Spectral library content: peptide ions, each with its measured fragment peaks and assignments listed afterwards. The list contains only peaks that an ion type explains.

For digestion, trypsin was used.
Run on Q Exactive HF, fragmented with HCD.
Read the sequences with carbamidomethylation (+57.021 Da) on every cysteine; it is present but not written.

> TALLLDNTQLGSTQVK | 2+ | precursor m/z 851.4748
286.176(100) [b3]
1190.601(81) [y11]
1303.686(61) [y12]
399.260(42) [b4]
173.092(41) [b2]
619.341(38) [y6]
1075.574(26) [y10]
732.425(25) [y7]
961.531(19) [y9]
1416.769(16) [y13]
1173.578(16) [y11-NH3]
227.175(15) [int LL]
860.484(14) [y8]
371.265(14) [a4]
381.250(12) [b4-H2O]
199.180(12) [int LL-CO]
1286.663(11) [y12-NH3]
475.287(11) [y4]
512.344(10) [b5]
562.320(9) [y5]
843.461(9) [y8-NH3]
268.165(8) [b3-H2O]
246.181(7) [y2]
1058.553(7) [y10-NH3]
1172.592(7) [y11-H2O]
494.334(6) [b5-H2O]
842.468(5) [b8]
484.350(5) [a5]
374.239(5) [y3]
627.372(5) [b6]
298.213(4) [int ALL]
1285.664(4) [y12-H2O]
953.492(4) [b9-NH3]
455.287(4) [int LLLD]
700.379(3) [y13-NH3++]
Confidence: 99%

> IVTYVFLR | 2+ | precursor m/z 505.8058
798.451(100) [y6]
185.165(56) [a2]
213.160(20) [b2]
697.403(18) [y5]
534.340(18) [y4]
897.519(12) [y7]
237.123(10) [int TY-CO]
435.272(8) [y3]
175.119(7) [y1]
265.118(5) [int TY]
879.509(3) [y7-H2O]
440.258(3) [y7-H2O++]
314.207(3) [b3]
418.244(3) [y3-NH3]
364.187(3) [int VTY]
201.123(3) [int VT]
Confidence: 99%

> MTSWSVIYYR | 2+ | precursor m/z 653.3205
800.430(100) [y6]
1073.541(85) [y8]
614.330(43) [y4]
986.509(41) [y7]
205.100(35) [a2]
713.399(35) [y5]
501.246(34) [y3]
302.117(29) [b3-H2O]
233.095(27) [b2]
159.092(27) [imm. W]
1174.588(24) [y9]
175.119(21) [y1]
215.085(18) [b2-H2O]
159.113(17) [int SV-CO]
338.182(16) [y2]
246.124(16) [int SW-CO]
187.108(16) [int SV]
274.118(15) [int SW]
Confidence: 99%

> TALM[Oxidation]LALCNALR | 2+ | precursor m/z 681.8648
817.435(100) [y7]
930.519(86) [y8]
746.397(58) [y6]
633.314(40) [y5]
286.176(30) [b3]
1077.554(30) [y9]
173.092(29) [b2]
261.127(27) [int LM[Oxidation]]
433.211(22) [b4]
1013.557(21) [y9-CH4SO]
175.119(14) [y1]
649.866(12) [precursor-CH4SO++]
473.282(11) [y4]
332.164(9) [int ALM[Oxidation]]
415.201(9) [b4-H2O]
233.132(8) [int LM[Oxidation]-CO]
374.210(8) [int LM[Oxidation]L]
268.165(8) [b3-H2O]
1190.640(7) [y10]
445.249(6) [int ALM[Oxidation]L]
288.203(6) [y2]
595.823(6) [y10++]
546.296(6) [b5]
553.335(6) [b6-CH4SO]
599.322(5) [b6-H2O]
518.301(5) [a5]
617.333(5) [b6]
563.823(5) [y10-CH4SO++]
539.280(5) [y9++]
528.286(5) [b5-H2O]
1126.643(4) [y10-CH4SO]
482.299(4) [b5-CH4SO]
Confidence: 99%